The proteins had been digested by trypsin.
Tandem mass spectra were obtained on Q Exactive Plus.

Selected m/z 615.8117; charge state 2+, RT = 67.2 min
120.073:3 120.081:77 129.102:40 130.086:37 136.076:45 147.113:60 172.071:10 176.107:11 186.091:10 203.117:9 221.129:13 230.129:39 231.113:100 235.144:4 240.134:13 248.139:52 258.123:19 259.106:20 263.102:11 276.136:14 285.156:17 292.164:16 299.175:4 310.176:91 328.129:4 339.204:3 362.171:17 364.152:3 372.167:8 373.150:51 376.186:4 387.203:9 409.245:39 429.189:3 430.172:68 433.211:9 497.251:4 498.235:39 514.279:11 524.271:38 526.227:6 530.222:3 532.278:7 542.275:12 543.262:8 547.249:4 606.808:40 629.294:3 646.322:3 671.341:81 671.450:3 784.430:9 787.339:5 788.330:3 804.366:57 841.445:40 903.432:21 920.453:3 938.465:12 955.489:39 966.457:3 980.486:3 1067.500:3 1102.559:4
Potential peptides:
- QFNGLFDVYK (very strong, 99%)
Modifications: none
Formula: C59H83N13O16
Precursor mass error: +0.6 ppm
Cleavages seen: 9 of 9
Observed mass: 1229.609 Da
Marked peaks: {"147.113": "y1", "310.176": "y2", "409.245": "y3", "524.271": "y4", "671.341": "y5", "784.430": "y6", "841.445": "y7", "955.489": "y8", "1102.559": "y9", "276.136": "b2", "129.102": "y1-H2O", "130.086": "y1-NH3", "292.164": "y2-H2O", "938.465": "y8-NH3", "258.123": "b2-H2O", "259.106": "b2-NH3", "372.167": "b3-H2O", "373.150": "b3-NH3", "429.189": "b4-H2O", "430.172": "b4-NH3", "542.275": "b5-H2O", "543.262": "b5-NH3", "804.366": "b7-H2O", "903.432": "b8-H2O", "248.139": "a2", "606.808": "precursor-H2O 2+", "172.071": "internal NG", "263.102": "internal FD", "285.156": "internal NGL", "362.171": "internal FDV", "376.186": "internal LFD", "433.211": "internal GLFD", "120.081": "imm(F)", "136.076": "imm(Y)"}